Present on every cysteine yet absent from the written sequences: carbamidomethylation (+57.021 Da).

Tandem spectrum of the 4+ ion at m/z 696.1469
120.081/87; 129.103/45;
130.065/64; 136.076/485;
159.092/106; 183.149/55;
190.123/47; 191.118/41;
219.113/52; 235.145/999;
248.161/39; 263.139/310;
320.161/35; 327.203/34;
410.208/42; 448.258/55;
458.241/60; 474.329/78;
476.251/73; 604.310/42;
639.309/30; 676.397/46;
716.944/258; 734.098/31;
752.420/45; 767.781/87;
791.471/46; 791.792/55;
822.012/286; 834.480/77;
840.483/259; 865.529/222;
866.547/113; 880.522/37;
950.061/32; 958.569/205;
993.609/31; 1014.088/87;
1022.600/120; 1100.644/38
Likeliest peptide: YVFATGVQWSPIPTKIIKYDILTK
Confidence in the match: confident
Molecular formula: C135H209N29O34
Precursor error: +2.4 ppm
Explained intensity: 84%
Taxon: Homo sapiens
Measured neutral mass: 2780.558 Da
Residues whose order the peaks leave open: Y1-V2, G6-V7, P11-I12, P13-I16, Y19-D20, T23-K24
Assignments:
248.161	y2 +TK
474.329	y4 +IL
752.420	y6 +YD
880.522	y7 +K
993.609	y8 +I
716.944	y12^2
822.012	y14^2 +PI
865.529	y15^2 +S
958.569	y16^2 +W
1022.600	y17^2 +Q
1100.644	y19^2 +GV
734.098	y19^3
767.781	y20^3 +T
840.483	y22^3 +FA
263.139	b2 +YV
410.208	b3 +F
129.103	y1-18
950.061	y16-17^2
1014.088	y17-17^2
235.145	a2
191.118	int FA-28
219.113	int FA
320.161	int FAT
327.203	int PTK
120.081	imm F
136.076	imm Y
159.092	imm W

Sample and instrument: This sample is of Homo sapiens origin. Proteolysis: trypsin. The experiment used HCD for fragmentation.